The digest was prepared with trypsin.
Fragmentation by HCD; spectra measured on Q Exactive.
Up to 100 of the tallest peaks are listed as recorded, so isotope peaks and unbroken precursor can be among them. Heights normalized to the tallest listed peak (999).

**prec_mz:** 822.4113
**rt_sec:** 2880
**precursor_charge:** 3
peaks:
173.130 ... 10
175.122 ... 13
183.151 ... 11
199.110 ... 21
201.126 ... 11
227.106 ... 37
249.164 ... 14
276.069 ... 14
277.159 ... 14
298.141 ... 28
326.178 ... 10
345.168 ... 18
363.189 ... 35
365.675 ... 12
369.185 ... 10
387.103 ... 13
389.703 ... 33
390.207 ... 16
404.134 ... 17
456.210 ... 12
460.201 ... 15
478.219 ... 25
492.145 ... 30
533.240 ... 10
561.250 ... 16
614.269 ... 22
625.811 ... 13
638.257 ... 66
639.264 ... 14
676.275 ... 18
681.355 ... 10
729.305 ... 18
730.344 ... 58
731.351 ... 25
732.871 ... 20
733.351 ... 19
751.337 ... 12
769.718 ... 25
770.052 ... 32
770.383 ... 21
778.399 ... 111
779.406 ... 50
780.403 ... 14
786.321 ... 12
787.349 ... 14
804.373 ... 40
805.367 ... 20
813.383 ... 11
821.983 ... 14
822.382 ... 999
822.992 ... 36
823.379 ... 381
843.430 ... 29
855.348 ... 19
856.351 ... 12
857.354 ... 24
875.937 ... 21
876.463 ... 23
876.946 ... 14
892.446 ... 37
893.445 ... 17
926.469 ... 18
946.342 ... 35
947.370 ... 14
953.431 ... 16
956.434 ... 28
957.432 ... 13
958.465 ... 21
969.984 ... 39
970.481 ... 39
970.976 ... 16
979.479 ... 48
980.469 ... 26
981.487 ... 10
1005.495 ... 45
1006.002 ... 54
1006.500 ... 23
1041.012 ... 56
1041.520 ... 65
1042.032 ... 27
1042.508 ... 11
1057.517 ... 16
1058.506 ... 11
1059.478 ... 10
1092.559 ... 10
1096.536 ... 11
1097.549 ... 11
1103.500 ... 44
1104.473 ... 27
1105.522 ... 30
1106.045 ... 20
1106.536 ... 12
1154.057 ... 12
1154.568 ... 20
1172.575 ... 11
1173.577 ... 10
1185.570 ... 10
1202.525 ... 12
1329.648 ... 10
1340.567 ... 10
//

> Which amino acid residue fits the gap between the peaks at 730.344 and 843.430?
That is a gap of 113.086, so it matches leucine or isoleucine (L/I) (residue mass 113.084).

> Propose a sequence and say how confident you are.
ASPEAASTPRDPIDVDLPEEAER [99%]

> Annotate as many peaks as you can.
y1	175.122
internal PEA	298.141
y6^2+	365.675
b5	456.210
b7	614.269
y6	730.344
y6 M+1	731.351
y7	843.430
y15^2+	875.937
y16^2+	926.469
y8	958.465
y17^2+	969.984
y17^2+ M+1	970.481
y17^2+ M+2	970.976
b19^2+	981.487
y18^2+	1005.495
y18^2+ M+1	1006.002
y18^2+ M+2	1006.500
y19^2+	1041.012
y19^2+ M+1	1041.520
y9	1057.517
y20-18^2+	1096.536
y20^2+	1105.522
y21^2+	1154.057
y21^2+ M+1	1154.568

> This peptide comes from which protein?
Protein PML (PML, P29590), residues 402 to 424.